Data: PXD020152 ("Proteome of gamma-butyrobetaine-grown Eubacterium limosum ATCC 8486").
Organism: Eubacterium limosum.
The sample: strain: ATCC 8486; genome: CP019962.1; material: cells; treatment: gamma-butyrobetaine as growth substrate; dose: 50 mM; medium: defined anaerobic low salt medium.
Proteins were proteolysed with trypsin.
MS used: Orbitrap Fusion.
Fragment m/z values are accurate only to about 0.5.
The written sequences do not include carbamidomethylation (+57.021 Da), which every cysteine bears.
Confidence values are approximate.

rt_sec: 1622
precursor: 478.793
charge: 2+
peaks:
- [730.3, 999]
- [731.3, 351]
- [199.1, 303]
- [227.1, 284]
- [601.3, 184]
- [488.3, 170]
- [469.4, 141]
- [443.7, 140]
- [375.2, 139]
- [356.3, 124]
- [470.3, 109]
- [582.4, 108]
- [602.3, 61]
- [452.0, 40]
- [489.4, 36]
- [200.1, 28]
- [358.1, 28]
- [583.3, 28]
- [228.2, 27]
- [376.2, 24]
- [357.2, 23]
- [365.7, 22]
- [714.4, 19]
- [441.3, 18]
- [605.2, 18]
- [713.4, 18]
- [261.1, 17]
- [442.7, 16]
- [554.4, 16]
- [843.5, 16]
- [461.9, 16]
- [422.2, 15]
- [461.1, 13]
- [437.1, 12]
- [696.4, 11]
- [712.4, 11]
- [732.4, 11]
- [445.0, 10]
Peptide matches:
#1 LIELINNK | secure
Modified residues: none; Intensity explained: 84%
Marked peaks: 199.1 -> a2 | 227.1 -> b2 | 261.1 -> y2 | 356.3 -> b3 | 358.1 -> y3-NH3 | 365.7 -> y6^2 | 375.2 -> y3 | 376.2 -> y3+i | 469.4 -> b4 | 488.3 -> y4 | 489.4 -> y4+i | 582.4 -> b5 | 583.3 -> b5+i | 601.3 -> y5 | 602.3 -> y5+i | 696.4 -> b6 | 730.3 -> y6 | 731.3 -> y6+i